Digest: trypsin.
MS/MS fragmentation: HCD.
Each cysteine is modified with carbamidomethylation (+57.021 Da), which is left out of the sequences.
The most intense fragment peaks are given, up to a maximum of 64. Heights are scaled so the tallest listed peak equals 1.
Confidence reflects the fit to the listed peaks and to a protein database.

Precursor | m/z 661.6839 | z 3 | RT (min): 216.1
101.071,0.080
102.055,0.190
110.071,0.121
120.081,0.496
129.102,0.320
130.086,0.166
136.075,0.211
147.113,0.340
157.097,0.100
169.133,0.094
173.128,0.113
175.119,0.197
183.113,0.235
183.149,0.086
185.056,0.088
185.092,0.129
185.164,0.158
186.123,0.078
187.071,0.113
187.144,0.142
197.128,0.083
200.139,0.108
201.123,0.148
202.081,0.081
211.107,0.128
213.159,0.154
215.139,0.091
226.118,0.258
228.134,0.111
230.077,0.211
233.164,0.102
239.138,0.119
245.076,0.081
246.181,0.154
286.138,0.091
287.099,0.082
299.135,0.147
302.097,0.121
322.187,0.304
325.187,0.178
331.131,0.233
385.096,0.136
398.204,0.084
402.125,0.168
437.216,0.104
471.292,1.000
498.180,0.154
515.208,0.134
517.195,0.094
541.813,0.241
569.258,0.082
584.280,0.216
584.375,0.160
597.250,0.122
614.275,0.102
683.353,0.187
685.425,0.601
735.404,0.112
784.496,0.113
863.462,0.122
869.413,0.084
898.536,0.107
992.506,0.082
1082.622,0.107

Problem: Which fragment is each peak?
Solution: 147.113 = y1, 246.181 = y2, 471.292 = y4, 584.375 = y5, 685.425 = y6, 784.496 = y7, 898.536 = y8, 1082.622 = y10, 541.813 = y10++, 230.077 = b2, 287.099 = b3, 402.125 = b4, 515.208 = b5, 614.275 = b6, 129.102 = y1-H2O, 130.086 = y1-NH3, 385.096 = b4-NH3, 498.180 = b5-NH3, 597.250 = b6-NH3, 202.081 = a2, 286.138 = int(GDL), 299.135 = int(PSN), 325.187 = int(PQV), 398.204 = int(PSNV), 101.071 = imm(Q)

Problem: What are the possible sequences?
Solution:
* DNGDLVLSSPSNVTLPQVK (high, 99%)

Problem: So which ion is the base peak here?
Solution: That's y4 at m/z 471.292, in other words the last 4 residues (PQVK), charge 1+.

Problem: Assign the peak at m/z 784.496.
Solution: At m/z 784.496: y7, corresponding to the last 7 residues (VTLPQVK), charge 1+.